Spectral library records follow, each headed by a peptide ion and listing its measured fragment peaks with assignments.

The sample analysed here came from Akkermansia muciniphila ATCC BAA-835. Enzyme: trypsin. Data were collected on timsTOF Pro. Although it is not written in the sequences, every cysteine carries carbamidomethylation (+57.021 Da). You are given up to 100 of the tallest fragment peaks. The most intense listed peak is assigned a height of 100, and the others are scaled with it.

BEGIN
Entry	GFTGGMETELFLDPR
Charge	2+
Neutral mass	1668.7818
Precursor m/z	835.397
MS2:
{227.177, 10}
{228.134, 11}
{255.150, 19} [y_2-NH3]
{262.118, 6}
{272.171, 72} [y_2]
{308.129, 7}
{319.138, 12}
{344.159, 14}
{348.144, 8}
{354.180, 6}
{363.165, 16} [b_4]
{373.185, 5}
{375.134, 4} [GGME internal]
{387.203, 25} [y_3]
{401.149, 6}
{419.160, 5} [GMET internal]
{420.184, 16} [b_5]
{432.203, 6}
{448.180, 8}
{475.226, 10}
{476.174, 5}
{492.201, 9}
{500.280, 26} [y_4]
{505.226, 6}
{506.205, 7}
{515.182, 7}
{523.228, 7} [a_6]
{533.208, 4} [b_6-H2O]
{548.257, 6}
{551.228, 5} [b_6]
{552.229, 18}
{562.307, 6}
{575.225, 6}
{576.262, 5}
{595.295, 7}
{606.307, 10}
{614.272, 6}
{616.234, 4}
{624.307, 4}
{644.252, 6}
{647.348, 84} [y_5]
{647.766, 4}
{648.849, 6}
{650.361, 5}
{652.268, 13}
{677.385, 11}
{678.369, 7}
{680.258, 6} [b_7]
{682.831, 6} [y_12++]
{683.836, 10}
{688.257, 7}
{691.369, 7}
{691.864, 8}
{705.475, 5}
{718.264, 9}
{723.846, 5}
{725.350, 9}
{727.187, 12}
{727.907, 13}
{733.343, 10} [y_13++]
{733.854, 30}
{734.681, 5}
{743.346, 9}
{748.436, 14}
{760.434, 49} [y_6]
{760.455, 4}
{761.306, 6}
{763.285, 7}
{781.318, 7} [b_8]
{782.305, 5}
{808.427, 6}
{809.381, 9}
{809.417, 4}
{826.392, 4} [precursor-H2O++]
{827.433, 11}
{837.361, 10}
{837.695, 4}
{861.173, 4}
{865.394, 6}
{865.463, 5}
{872.375, 5}
{889.467, 8} [y_7]
{890.483, 8}
{892.483, 9}
{894.403, 4}
{910.318, 6}
{910.352, 9} [b_9]
{939.396, 4}
{974.493, 6}
{990.521, 17} [y_8]
{999.413, 6}
{1023.437, 4} [b_10]
{1081.509, 5}
{1119.577, 4} [y_9]
{1120.565, 17}
{1308.626, 7}
{1406.758, 4}
{1634.777, 30}
{1653.779, 22}
{1669.792, 100}
END
P(correct): 0.99

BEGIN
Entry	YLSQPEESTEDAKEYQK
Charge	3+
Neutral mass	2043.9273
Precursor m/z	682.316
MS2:
{204.136, 2}
{227.103, 1} [PE internal]
{249.159, 17} [a_2]
{258.143, 1} [y_2-NH3]
{260.094, 2}
{277.131, 2}
{277.154, 19} [b_2]
{301.192, 1}
{312.163, 2}
{328.163, 1}
{329.180, 3} [LSQ internal]
{338.134, 1} [PEE-H2O internal]
{345.173, 8}
{346.125, 1} [EES internal]
{356.147, 3} [PEE internal]
{364.188, 1} [b_3]
{369.177, 2}
{381.210, 2}
{383.709, 2} [y_6++]
{413.167, 1}
{438.234, 4} [y_3]
{439.181, 2}
{443.186, 2}
{464.248, 2} [a_4]
{465.236, 1}
{474.231, 6} [b_4-H2O]
{476.245, 3}
{477.235, 1}
{492.243, 6} [b_4]
{508.239, 1}
{517.277, 2}
{518.905, 2}
{519.763, 1}
{526.203, 2}
{542.726, 1}
{549.268, 2} [y_4-H2O]
{552.261, 1}
{555.589, 3}
{557.254, 2}
{573.258, 1}
{578.261, 1}
{589.224, 2}
{590.258, 4}
{599.784, 7} [y_10++]
{612.219, 1}
{617.267, 2}
{617.676, 1}
{621.965, 2}
{623.228, 1}
{624.283, 2}
{625.149, 2}
{628.623, 2}
{638.241, 2}
{651.750, 2}
{655.243, 1}
{661.772, 1}
{662.199, 1}
{664.299, 2} [y_11++]
{668.075, 2}
{670.970, 3}
{673.146, 1}
{674.173, 2}
{676.232, 2}
{704.270, 2}
{714.052, 2}
{718.315, 1}
{728.825, 3} [y_12++]
{735.032, 1}
{737.313, 2}
{750.034, 2}
{753.346, 2}
{766.403, 5} [y_6]
{769.240, 1}
{788.275, 3}
{788.304, 2}
{799.317, 2}
{824.359, 2}
{838.864, 1}
{854.379, 2}
{858.368, 2}
{858.871, 3}
{859.265, 1}
{863.375, 2}
{869.377, 2}
{881.431, 4} [y_7]
{916.412, 1} [b_8-H2O]
{958.421, 1}
{1200.558, 2}
{1346.609, 9}
{1535.674, 5} [y_13-H2O]
{1553.690, 100} [y_13]
{1663.733, 13} [y_14-H2O]
{1681.752, 11} [y_14]
{1733.736, 4}
{1750.761, 10} [y_15-H2O]
{1768.783, 79} [y_15]
{1881.865, 9} [y_16]
{2026.908, 13}
{2044.837, 5}
{2044.929, 37} [precursor]
END
P(correct): 0.99